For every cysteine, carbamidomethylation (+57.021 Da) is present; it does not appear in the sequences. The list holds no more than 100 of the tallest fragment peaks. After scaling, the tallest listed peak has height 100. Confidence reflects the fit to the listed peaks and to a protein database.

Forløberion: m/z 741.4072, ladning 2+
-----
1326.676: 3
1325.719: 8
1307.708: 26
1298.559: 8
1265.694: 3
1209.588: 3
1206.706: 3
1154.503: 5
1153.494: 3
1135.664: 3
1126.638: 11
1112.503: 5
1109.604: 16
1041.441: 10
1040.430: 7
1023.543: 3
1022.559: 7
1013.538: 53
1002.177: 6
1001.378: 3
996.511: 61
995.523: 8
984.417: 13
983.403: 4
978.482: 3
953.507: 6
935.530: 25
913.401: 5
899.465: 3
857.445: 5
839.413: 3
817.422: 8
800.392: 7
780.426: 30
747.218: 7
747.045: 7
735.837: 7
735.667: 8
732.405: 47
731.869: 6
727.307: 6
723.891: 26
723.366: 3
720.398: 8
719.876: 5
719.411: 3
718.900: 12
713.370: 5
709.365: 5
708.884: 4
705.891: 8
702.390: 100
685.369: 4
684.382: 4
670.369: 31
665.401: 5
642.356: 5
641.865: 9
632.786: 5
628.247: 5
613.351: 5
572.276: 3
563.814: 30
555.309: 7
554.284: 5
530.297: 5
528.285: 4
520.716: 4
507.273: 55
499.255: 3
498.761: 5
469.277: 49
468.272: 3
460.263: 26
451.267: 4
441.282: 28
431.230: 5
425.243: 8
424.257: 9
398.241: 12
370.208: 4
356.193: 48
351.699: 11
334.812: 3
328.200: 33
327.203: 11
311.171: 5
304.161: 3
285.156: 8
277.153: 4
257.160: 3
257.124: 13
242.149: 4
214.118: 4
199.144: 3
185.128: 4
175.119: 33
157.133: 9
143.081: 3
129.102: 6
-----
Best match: AAGGVLPVDLERER
Conf.: 99%
Modified residues: none; Chemical formula: C63H108N20O21; Calculated mass: 1480.7998 Da; Error: +0.0 ppm; Share of listed intensity explained: 69%; Measured neutral mass: 1480.800 Da; Stretches of unproven order: P7-V8, L10-E11
Fragment annotation: 175.119 is y1 | 304.161 is y2 | 460.263 is y3 | 702.390 is y5 | 817.422 is y6 | 1013.538 is y8 | 507.273 is y8^2+ | 1126.638 is y9 | 563.814 is y9^2+ | 613.351 is y10^2+ | 641.865 is y11^2+ | 670.369 is y12^2+ | 705.891 is y13^2+ | 143.081 is b2 | 257.124 is b4 | 356.193 is b5 | 469.277 is b6 | 665.401 is b8 | 780.426 is b9 | 1022.559 is b11 | 1307.708 is b13 | 572.276 is y4-17 | 684.382 is y5-18 | 685.369 is y5-17 | 800.392 is y6-17 | 899.465 is y7-17 | 995.523 is y8-18 | 996.511 is y8-17 | 498.761 is y8-17^2+ | 1109.604 is y9-17 | 555.309 is y9-17^2+ | 1265.694 is y11-17 | 451.267 is b6-18 | 328.200 is a5 | 441.282 is a6 | 732.405 is prec-18^2+ | 214.118 is int(GGV) | 285.156 is int(AGGV) | 327.203 is int(GGVL) | 425.243 is int(LPVD) | 554.284 is int(PVDLE)

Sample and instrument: Which fragmentation method? HCD. Sample: chemically synthesised peptides.